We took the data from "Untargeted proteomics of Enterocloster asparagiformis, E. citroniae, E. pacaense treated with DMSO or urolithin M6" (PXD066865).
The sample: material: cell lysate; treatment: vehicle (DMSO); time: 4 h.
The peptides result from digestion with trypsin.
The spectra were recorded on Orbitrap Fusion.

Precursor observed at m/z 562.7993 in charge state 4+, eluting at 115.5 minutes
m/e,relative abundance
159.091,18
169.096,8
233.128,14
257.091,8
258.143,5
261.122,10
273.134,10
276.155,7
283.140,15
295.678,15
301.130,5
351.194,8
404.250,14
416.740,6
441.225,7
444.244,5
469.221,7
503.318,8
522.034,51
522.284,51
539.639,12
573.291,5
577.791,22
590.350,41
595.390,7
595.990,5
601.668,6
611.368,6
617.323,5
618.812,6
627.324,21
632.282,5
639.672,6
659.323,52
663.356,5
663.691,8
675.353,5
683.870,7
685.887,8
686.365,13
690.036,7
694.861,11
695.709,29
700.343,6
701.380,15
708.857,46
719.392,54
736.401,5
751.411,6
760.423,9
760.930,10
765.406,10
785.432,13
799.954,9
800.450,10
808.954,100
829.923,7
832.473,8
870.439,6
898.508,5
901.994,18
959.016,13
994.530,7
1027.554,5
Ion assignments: {"y2 +EK": 276.155, "y3 +K": 404.250, "y4 +V": 503.318, "y5 +S": 590.350, "y5²⁺": 295.678, "y6 +E": 719.392, "y7 +L": 832.473, "y7²⁺": 416.740, "y13²⁺": 760.423, "y14²⁺ +P": 808.954, "y14³⁺": 539.639, "y15²⁺ +W": 901.994, "y15³⁺": 601.668, "y16²⁺ +N": 959.016, "y16³⁺": 639.672, "y17²⁺ +A": 994.530, "y17³⁺": 663.356, "y18³⁺ +P": 695.709, "y18⁴⁺": 522.034, "b2 +YP": 261.122, "b5 +ANW": 632.282, "b11²⁺": 659.323, "b12²⁺ +V": 708.857, "b13²⁺ +L": 765.406, "b14²⁺ +E": 829.923, "y2-H2O": 258.143, "y6-H2O": 701.380, "y6-H2O²⁺": 351.194, "y13-H2O²⁺": 751.411, "y14-H2O²⁺": 799.954, "y14-NH3²⁺": 800.450, "b12-NH3²⁺": 700.343, "a2": 233.128, "int. PA": 169.096, "int. NW-CO": 273.134, "int. PAN": 283.140, "int. NW": 301.130, "int. ESVK": 444.244, "int. PANW": 469.221, "int. PGLRFD": 686.365, "imm. W": 159.091, "y18⁴⁺ 13C": 522.284, "y17³⁺ 13C": 663.691, "y13²⁺ 13C": 760.930}
Rank 1: YPANWPGLRFDVLESVKEK - 99%
Modified residues: none; Elemental formula: C105H158N26O29; Theoretical neutral mass: 2247.1688 Da; Explained intensity: 82%; Bond coverage: 13 of 18; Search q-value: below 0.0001; Taxon: Enterocloster citroniae; Observed mass: 2247.168 Da; Order not fixed by the main ion series: G7-D11, E18-K19